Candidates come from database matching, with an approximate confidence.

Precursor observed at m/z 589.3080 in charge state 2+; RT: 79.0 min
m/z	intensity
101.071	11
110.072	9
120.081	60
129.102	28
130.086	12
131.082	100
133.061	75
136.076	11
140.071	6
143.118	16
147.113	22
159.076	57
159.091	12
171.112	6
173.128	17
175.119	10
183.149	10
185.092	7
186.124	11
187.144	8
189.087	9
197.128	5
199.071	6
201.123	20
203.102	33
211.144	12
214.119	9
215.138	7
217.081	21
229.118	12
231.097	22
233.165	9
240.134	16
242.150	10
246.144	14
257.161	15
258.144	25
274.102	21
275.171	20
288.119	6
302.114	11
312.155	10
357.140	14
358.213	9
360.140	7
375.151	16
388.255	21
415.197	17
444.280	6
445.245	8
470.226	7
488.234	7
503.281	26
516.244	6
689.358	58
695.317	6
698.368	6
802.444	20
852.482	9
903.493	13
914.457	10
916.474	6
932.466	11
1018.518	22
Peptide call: ETEKTLTELN (80%); something else (20%)
Observed mass: 1176.601 Da
Annotated peaks:
101.071	11	?
110.072	9	?
120.081	60	?
129.102	28	?
130.086	12	?
131.082	100	?
133.061	75	y1
136.076	11	?
140.071	6	?
143.118	16	?
147.113	22	?
159.076	57	?
159.091	12	?
171.112	6	?
173.128	17	?
175.119	10	?
183.149	10	?
185.092	7	?
186.124	11	?
187.144	8	?
189.087	9	?
197.128	5	?
199.071	6	?
201.123	20	?
203.102	33	a2
211.144	12	?
214.119	9	?
215.138	7	?
217.081	21	?
229.118	12	y2-NH3
231.097	22	b2
233.165	9	?
240.134	16	?
242.150	10	?
246.144	14	y2
257.161	15	?
258.144	25	?
274.102	21	?
275.171	20	?
288.119	6	?
302.114	11	?
312.155	10	?
357.140	14	?
358.213	9	?
360.140	7	b3
375.151	16	?
388.255	21	?
415.197	17	?
444.280	6	?
445.245	8	?
470.226	7	b4-H2O
488.234	7	b4
503.281	26	?
516.244	6	?
689.358	58	?
695.317	6	?
698.368	6	?
802.444	20	?
852.482	9	?
903.493	13	?
914.457	10	?
916.474	6	?
932.466	11	?
1018.518	22	?

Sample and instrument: The biological material was derived from Homo sapiens. Frozen tumor tissue digested with trypsin; label-free nanoLC-MS/MS on Ultimate 3000 RSLC with EASY-Spray C18 50 cm column coupled to Q Exactive Plus, data-dependent top-15 HCD acquisition. Recorded for this sample: material: tumor tissue; clinical group: adamantinomatous craniopharyngioma. The peptides result from digestion with trypsin. The measurements used Q Exactive Plus as the mass spectrometer and HCD for fragmentation.